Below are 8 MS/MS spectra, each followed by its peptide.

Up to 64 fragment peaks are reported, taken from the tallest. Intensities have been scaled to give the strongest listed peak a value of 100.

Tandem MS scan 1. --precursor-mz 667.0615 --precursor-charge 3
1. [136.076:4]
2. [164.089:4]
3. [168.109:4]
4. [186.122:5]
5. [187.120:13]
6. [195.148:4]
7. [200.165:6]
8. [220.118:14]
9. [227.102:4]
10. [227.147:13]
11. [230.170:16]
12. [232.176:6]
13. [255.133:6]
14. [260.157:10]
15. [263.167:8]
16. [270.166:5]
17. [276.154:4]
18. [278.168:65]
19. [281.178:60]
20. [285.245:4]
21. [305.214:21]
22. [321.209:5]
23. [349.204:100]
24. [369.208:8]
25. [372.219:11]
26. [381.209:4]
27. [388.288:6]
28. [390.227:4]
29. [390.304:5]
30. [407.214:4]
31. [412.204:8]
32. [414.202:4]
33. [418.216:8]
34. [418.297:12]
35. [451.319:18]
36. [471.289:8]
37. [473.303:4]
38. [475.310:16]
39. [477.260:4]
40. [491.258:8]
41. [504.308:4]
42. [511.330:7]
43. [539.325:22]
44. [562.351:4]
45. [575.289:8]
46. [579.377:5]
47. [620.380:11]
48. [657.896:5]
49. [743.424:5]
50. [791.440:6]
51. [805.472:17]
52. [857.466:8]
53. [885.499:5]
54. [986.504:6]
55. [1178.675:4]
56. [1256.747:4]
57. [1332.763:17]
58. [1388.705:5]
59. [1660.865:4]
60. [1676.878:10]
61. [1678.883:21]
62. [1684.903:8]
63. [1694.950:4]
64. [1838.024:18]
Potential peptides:
1. (+304.21)-LYK(+304.21)ENYEK(+304.21), highly likely, 90%
Formula: C74[13C]21H150N14[15N]6O25
Mass error: +1.0 ppm
Share of listed intensity explained: 14%
Bonds covered: 5 of 7
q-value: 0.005
From protein: Nebulin (Neb, A0A571BF58)
Stretches of unproven order: Y2-K3, Y6-E7
Peak labels: {"y1": 451.319, "y3": 743.424, "y3²⁺": 372.219, "y4": 857.466, "y5": 986.504, "y7²⁺": 791.440, "b1": 418.297, "b5": 1256.747, "y2-H2O": 562.351, "a1": 390.304, "immonium Y": 136.076, "tag ion": 305.214}

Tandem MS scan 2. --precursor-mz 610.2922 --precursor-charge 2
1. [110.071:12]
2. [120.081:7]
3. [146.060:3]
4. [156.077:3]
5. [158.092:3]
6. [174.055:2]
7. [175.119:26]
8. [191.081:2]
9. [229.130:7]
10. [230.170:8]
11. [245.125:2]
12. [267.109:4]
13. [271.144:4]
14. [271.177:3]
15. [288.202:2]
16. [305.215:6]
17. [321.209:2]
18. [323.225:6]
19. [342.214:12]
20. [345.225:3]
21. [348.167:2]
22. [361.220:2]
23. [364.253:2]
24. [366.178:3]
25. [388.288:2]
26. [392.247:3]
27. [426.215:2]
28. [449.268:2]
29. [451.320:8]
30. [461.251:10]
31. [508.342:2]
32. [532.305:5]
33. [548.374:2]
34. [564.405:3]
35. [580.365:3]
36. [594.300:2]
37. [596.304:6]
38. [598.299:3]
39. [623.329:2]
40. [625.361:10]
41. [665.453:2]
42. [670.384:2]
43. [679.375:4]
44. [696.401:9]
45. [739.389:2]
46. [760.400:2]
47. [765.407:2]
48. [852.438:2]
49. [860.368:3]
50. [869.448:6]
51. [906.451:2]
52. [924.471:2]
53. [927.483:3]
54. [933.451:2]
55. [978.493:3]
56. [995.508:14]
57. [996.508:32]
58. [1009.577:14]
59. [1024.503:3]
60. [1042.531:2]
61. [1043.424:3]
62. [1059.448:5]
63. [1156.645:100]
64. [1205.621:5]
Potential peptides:
1. [+304.2071]-FEC[+45.9877]EVSR, highly likely, 90%
From protein: Titin (Ttn, A2ASS6)
Peak labels: {"y1": 175.119, "y3": 361.220, "y1-NH3": 158.092, "y2-NH3": 245.125, "immonium F": 120.081, "tag ion": 305.215}

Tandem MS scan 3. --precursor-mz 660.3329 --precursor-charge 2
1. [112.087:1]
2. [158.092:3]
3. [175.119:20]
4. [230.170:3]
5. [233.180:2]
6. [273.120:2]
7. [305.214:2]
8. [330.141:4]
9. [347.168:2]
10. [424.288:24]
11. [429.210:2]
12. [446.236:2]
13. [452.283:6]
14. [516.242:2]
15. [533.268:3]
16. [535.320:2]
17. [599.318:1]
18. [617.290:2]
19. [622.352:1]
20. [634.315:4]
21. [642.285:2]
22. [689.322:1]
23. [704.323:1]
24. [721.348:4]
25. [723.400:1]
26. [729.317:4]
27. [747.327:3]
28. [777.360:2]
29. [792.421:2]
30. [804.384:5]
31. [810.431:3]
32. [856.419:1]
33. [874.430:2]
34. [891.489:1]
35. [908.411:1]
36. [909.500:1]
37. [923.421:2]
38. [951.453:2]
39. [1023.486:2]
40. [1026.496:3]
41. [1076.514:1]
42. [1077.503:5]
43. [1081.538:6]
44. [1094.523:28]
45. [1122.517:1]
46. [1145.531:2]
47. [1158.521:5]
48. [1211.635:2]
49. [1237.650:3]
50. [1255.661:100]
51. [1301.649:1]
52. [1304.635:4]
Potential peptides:
1. (+304.21)-FM(+15.99)STSVGDR, almost certain, 99%
Formula: C49[13C]7H91N13[15N]2O19S
Mass error: +0.0 ppm
Share of listed intensity explained: 35%
Bonds covered: 7 of 8
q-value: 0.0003
Stretches of unproven order: G7-D8
Peak labels: {"y1": 175.119, "y3": 347.168, "y4": 446.236, "y5": 533.268, "y6": 634.315, "y7": 721.348, "b1": 452.283, "b2": 599.318, "b5": 874.430, "y1-NH3": 158.092, "y2-NH3": 273.120, "y3-NH3": 330.141, "y4-NH3": 429.210, "y5-NH3": 516.242, "y6-NH3": 617.290, "y7-NH3": 704.323, "y8-CH4SO": 804.384, "b2-CH4SO": 535.320, "b3-CH4SO": 622.352, "b4-CH4SO": 723.400, "b5-CH4SO": 810.431, "b5-H2O": 856.419, "b6-CH4SO": 909.500, "a1": 424.288, "immonium R-NH3": 112.087, "tag ion": 305.214}

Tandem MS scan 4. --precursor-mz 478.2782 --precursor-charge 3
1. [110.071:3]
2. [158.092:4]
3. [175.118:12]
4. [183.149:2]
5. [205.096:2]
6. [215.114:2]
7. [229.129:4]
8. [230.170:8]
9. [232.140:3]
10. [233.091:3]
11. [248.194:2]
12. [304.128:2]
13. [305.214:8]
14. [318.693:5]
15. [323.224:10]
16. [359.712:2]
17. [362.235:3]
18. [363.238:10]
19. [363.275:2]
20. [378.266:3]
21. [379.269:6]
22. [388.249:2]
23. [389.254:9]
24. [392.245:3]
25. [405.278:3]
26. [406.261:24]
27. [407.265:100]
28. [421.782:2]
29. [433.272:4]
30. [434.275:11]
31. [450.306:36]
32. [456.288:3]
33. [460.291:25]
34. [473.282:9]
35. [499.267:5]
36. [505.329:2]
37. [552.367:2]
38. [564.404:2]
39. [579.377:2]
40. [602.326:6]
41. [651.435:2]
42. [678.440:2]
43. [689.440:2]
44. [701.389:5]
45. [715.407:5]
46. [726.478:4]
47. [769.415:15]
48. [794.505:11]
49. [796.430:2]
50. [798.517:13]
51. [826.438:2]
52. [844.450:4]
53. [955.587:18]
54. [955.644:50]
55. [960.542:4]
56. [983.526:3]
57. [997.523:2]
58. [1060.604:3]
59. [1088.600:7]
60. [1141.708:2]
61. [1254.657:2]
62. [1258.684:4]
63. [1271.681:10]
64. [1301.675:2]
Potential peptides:
1. (+304.21)-QRELEQLGR, highly likely, 90%
Formula: C54[13C]7H106N18[15N]2O19
Mass error: +0.6 ppm
Share of listed intensity explained: 16%
Bonds covered: 8 of 8
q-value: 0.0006
From protein: Plectin (Plec, Q9QXS1)
Stretches of unproven order: none
Peak labels: {"y1": 175.118, "y2": 232.140, "y4": 473.282, "y5": 602.326, "y6": 715.407, "y7": 844.450, "b1": 433.272, "b3²⁺": 359.712, "b5": 960.542, "b6": 1088.600, "y1-NH3": 158.092, "y2-NH3": 215.114, "y7-H2O": 826.438, "y8-NH3": 983.526, "b3-NH3": 701.389, "a1": 405.278, "a6": 1060.604, "tag ion": 305.214}

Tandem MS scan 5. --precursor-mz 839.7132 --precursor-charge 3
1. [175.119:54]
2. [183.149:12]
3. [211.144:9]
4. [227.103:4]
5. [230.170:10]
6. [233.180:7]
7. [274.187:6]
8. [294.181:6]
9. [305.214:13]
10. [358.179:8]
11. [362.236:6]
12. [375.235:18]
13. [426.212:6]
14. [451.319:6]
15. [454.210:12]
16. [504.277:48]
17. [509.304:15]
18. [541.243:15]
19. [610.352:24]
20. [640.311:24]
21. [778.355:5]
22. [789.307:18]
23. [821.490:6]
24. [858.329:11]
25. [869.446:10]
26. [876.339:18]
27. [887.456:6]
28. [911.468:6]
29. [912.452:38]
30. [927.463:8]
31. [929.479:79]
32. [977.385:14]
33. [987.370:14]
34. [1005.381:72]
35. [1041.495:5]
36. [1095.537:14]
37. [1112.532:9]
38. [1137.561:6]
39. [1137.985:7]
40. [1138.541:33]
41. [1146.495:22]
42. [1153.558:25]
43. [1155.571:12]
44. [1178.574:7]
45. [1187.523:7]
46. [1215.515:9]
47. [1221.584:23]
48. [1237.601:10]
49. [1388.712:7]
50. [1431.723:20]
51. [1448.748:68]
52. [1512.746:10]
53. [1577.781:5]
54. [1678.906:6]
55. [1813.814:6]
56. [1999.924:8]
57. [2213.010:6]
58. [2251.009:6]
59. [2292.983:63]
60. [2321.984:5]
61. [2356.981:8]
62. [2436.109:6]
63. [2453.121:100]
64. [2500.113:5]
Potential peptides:
1. [+304.2071]-C[+45.9877]SVC[+45.9877]SEPIM[+15.9949]PEPGRDETVR, highly likely, 90%
From protein: Zyxin (Zyx, Q62523)
Peak labels: {"y1": 175.119, "y2": 274.187, "y3": 375.235, "y4": 504.277, "y8": 929.479, "y10": 1155.571, "y13": 1512.746, "b1": 454.210, "b2": 541.243, "b3": 640.311, "b4": 789.307, "b5": 876.339, "b6": 1005.381, "b8": 1215.515, "y8-H2O": 911.468, "y8-NH3": 912.452, "y9-NH3": 1041.495, "y10-H2O": 1137.561, "y10-NH3": 1138.541, "y13-CH4SO": 1448.748, "y14-CH4SO": 1577.781, "y16-CH4SO": 1813.814, "y18-CH4SO": 1999.924, "b5-H2O": 858.329, "b6-H2O": 987.370, "a1": 426.212, "a6": 977.385, "a8": 1187.523, "int. PI-CO": 183.149, "int. PI": 211.144, "int. EP": 227.103, "int. PIM[+15.9949]": 358.179, "tag ion": 305.214}

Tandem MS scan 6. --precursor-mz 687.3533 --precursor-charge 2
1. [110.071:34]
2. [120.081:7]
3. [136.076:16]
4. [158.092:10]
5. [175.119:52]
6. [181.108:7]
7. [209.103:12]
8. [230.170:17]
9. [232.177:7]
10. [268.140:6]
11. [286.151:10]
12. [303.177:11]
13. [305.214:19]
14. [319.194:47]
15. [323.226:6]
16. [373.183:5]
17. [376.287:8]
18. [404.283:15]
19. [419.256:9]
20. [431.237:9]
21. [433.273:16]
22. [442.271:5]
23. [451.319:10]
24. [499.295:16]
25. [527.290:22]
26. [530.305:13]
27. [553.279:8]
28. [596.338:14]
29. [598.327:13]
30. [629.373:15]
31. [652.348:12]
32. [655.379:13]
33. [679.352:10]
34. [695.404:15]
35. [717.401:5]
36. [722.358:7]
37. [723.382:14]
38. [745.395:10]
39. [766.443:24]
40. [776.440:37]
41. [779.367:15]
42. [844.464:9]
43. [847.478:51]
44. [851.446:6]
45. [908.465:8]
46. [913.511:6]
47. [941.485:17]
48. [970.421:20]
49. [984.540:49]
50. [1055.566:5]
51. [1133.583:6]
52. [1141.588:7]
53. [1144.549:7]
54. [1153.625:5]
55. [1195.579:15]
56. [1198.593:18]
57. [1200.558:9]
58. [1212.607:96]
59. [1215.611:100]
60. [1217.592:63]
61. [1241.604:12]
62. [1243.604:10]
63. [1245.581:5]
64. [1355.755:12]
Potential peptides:
1. [+304.2071]-VC[+45.9877]VAQGYQR, highly likely, 90%
From protein: Testican-2 (Spock2, Q9ER58)
Peak labels: {"y1": 175.119, "y2": 303.177, "y6": 722.358, "y8": 970.421, "b1": 404.283, "b2": 553.279, "b3": 652.348, "b4": 723.382, "b5": 851.446, "b6": 908.465, "y1-NH3": 158.092, "y2-NH3": 286.151, "a1": 376.287, "immonium Y": 136.076, "tag ion": 305.214}

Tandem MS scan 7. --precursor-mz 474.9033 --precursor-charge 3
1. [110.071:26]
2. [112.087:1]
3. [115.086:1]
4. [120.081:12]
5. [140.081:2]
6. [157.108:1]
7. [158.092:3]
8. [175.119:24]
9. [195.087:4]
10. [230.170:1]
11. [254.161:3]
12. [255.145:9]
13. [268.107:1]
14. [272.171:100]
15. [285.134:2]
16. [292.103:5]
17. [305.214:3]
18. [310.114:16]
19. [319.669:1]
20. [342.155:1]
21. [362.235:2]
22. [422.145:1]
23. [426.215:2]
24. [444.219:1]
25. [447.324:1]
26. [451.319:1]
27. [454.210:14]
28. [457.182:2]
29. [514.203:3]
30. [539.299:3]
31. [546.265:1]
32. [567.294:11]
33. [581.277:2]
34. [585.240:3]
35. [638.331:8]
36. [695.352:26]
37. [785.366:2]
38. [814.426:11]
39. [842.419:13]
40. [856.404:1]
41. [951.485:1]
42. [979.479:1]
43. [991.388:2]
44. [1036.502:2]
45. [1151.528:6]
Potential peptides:
1. [+304.2071]-C[+45.9877]IAGFHGDPR, highly likely, 90%
From protein: Laminin subunit beta-2 (Lamb2, Q61292)
Peak labels: {"y1": 175.119, "y2": 272.171, "y4": 444.219, "y5": 581.277, "y7": 785.366, "y8": 856.404, "b1": 454.210, "b2": 567.294, "b3": 638.331, "b4": 695.352, "b5": 842.419, "b6": 979.479, "b7": 1036.502, "b8": 1151.528, "y1-H2O": 157.108, "y1-NH3": 158.092, "y2-H2O": 254.161, "y2-NH3": 255.145, "y9-H2O": 951.485, "a1": 426.215, "a2": 539.299, "a5": 814.426, "int. HG": 195.087, "int. FH": 285.134, "int. HGD": 310.114, "int. GFH": 342.155, "int. FHGD": 457.182, "immonium H": 110.071, "immonium R-NH3": 112.087, "immonium F": 120.081, "tag ion": 305.214}

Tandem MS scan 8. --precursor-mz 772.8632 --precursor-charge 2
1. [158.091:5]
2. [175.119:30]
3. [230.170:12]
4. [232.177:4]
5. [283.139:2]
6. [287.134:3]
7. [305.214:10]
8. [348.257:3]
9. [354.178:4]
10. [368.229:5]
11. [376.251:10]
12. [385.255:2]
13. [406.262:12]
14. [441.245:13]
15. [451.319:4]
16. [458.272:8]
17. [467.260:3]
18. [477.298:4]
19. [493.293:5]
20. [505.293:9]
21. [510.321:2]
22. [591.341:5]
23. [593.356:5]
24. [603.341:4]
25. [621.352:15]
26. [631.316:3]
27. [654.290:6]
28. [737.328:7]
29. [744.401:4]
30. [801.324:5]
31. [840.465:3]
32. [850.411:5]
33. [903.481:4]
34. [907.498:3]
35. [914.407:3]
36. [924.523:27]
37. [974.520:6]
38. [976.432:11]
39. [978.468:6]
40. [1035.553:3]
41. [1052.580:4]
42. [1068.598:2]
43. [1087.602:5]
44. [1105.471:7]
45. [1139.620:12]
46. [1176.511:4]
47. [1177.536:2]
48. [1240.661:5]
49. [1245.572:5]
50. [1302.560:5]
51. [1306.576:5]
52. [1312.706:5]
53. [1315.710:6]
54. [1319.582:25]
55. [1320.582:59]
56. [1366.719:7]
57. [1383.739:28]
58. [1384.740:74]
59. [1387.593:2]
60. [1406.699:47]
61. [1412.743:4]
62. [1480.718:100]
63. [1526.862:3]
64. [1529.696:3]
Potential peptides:
1. [+304.2071]-AEC[+45.9877]M[+15.9949]LQQAER, highly likely, 90%
From protein: Plastin-2 (Lcp1, Q61233)
Peak labels: {"y1": 175.119, "y5": 631.316, "y6": 744.401, "b1": 376.251, "b2": 505.293, "b3": 654.290, "b4": 801.324, "b5": 914.407, "y1-NH3": 158.091, "y2-NH3": 287.134, "y8-CH4SO": 976.432, "y9-CH4SO": 1105.471, "b4-CH4SO": 737.328, "b5-CH4SO": 850.411, "b6-CH4SO": 978.468, "a1": 348.257, "a2": 477.298, "tag ion": 305.214}

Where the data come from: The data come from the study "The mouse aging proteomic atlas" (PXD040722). The biological source of the sample is Mus musculus. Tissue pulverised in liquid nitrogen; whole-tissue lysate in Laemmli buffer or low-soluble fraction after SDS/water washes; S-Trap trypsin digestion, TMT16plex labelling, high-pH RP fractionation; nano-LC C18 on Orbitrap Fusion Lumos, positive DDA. Protein cleavage by trypsin. What were the spectra measured on? Orbitrap Fusion Lumos.